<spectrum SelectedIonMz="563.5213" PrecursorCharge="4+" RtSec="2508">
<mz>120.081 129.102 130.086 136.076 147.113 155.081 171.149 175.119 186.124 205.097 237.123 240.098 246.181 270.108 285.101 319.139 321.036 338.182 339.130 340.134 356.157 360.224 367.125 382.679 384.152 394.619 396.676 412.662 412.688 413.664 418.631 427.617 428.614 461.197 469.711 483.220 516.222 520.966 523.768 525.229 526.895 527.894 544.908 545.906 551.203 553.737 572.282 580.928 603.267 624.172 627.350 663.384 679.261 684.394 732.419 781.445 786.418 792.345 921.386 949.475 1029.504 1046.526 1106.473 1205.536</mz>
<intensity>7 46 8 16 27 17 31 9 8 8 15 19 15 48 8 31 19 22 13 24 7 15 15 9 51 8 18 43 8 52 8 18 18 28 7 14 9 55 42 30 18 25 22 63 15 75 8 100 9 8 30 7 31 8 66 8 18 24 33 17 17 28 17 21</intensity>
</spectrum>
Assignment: M(+15.99)HHEQLEQGVPGDNVGFNVK
ID confidence: 98%
Other possibilities: n/a
Modifications: oxidation on M1 | Molecular formula: C96H147N29O32S | Calculated monoisotopic mass: 2250.0488 Da | Error: +3.3 ppm | Explained intensity: 47% | Protein match: Elongation factor 1-alpha (TEF1, P02994) | Location: 292-311 | Organism: Saccharomyces cerevisiae | Observed mass: 2250.056 Da | Termini: one end was not made by the enzyme | Residues the ladder does not order: M1-H2, H3-E4, G12-N14, V15-F17
Ion assignments: y1 147.113, y2 246.181, y3 360.224, y6 663.384, y9 949.475, y10 1046.526, y10^2+ 523.768, b2 285.101, b4 551.203, b5 679.261, b5^2+ 340.134, b6 792.345, b6^2+ 396.676, b7 921.386, b7^2+ 461.197, b8^2+ 525.229, b9 1106.473, b9^2+ 553.737, b10 1205.536, b10^2+ 603.267, y1-18 129.102, y1-17 130.086, y10-17 1029.504, b8-18^2+ 516.222, int(PGD) 270.108, int(GFN) 319.139, int(PGDN) 384.152, int(PGDNV) 483.220, imm. F 120.081

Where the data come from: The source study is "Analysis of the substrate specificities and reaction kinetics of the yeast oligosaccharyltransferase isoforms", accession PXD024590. This sample is of Saccharomyces cerevisiae origin. Recorded for this sample: strain: BY4742 derivative; material: purified oligosaccharyltransferase complex; genotype: OST3 complex only (ost6 deletion, OST3 overexpression, OST4-1D4 tag); extract: tryptic peptides, EndoH deglycosylated. The protein sample was treated with trypsin for digestion. Setup: Q Exactive, HCD.